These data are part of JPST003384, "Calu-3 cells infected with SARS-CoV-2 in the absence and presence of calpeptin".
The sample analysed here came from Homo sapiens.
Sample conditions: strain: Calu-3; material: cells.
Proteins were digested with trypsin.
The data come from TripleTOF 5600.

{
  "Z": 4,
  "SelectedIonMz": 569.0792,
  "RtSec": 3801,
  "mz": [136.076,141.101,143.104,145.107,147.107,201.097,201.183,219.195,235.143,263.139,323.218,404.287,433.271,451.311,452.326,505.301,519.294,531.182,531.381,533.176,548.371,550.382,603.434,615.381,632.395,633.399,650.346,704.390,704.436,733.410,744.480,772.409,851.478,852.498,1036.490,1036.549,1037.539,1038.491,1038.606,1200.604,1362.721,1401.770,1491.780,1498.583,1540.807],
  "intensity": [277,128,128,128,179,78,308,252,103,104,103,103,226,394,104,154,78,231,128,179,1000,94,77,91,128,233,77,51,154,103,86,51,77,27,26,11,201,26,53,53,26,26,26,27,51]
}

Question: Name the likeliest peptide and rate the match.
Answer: [iTRAQ8plex]-QLSAFGEYVAEILPK[iTRAQ8plex] - 99%

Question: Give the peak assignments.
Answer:
ion	m/z
y1	451.31
y2	548.37
b1	433.27
b3	633.40
b4	704.44
b5	851.48
b7	1037.54
b8	1200.60
b3-H2O	615.38
int. YV-CO	235.14
int. YV	263.14
Imm-Y	136.08

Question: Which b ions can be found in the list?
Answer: b1, b3, b4, b5, b7 and b8.

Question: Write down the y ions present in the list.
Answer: y1 and y2.